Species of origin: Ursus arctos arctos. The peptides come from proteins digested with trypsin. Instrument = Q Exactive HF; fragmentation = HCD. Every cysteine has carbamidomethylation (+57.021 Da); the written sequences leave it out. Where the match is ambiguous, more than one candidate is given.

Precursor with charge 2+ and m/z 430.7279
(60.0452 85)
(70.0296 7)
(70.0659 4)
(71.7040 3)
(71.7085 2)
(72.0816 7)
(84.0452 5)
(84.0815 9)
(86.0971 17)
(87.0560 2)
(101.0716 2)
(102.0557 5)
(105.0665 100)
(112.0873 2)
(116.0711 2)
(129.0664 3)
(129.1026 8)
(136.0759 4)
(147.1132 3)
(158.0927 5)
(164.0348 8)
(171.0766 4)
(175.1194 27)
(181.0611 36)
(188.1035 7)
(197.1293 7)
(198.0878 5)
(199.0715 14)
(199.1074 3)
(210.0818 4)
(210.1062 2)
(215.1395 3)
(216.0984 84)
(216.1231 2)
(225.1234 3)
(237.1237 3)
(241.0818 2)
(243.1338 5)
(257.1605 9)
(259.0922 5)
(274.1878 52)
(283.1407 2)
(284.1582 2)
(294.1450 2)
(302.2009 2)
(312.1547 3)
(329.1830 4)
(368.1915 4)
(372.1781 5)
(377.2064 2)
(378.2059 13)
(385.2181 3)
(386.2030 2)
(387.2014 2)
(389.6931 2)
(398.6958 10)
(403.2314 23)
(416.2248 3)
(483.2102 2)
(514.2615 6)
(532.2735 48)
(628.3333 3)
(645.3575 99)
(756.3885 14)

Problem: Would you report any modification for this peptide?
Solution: Negative.

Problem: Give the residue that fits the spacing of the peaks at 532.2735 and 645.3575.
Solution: The gap comes to 113.0840. The residue that fits is leucine or isoleucine (L/I), residue mass 113.0841.

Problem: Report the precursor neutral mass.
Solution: The expression (m/z − 1.00728) × 2 evaluates to 859.441 Da.

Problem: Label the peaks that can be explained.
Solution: 175.1194: y_1 +R, 274.1878: y_2 +V, 403.2314: y_3 +E, 532.2735: y_4 +E, 645.3575: y_5 +L, 216.0984: b_2 +SQ, 329.1830: b_3 +L, 158.0927: y_1-NH3, 257.1605: y_2-NH3, 385.2181: y_3-H2O, 386.2030: y_3-NH3, 514.2615: y_4-H2O, 628.3333: y_5-NH3, 756.3885: y_6-NH3, 378.2059: y_6-H2O 2+, 198.0878: b_2-H2O, 199.0715: b_2-NH3, 312.1547: b_3-NH3, 60.0452: a_1, 188.1035: a_2, 215.1395: internal LE-CO, 225.1234: internal LE-H2O, 241.0818: internal EE-H2O, 243.1338: internal LE, 259.0922: internal EE, 372.1781: internal LEE, 72.0816: immonium V, 84.0452: immonium E-H2O, 86.0971: immonium L/I, 101.0716: immonium Q, 102.0557: immonium E, 112.0873: immonium R-NH3

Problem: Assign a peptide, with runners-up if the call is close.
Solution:
1. SQLEEVR - 0.99

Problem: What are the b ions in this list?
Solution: b2 and b3.

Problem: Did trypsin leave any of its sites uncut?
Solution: Zero missed sites.

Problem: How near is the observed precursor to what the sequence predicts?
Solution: We calculate m/z 430.7272, so the error is +1.5 ppm.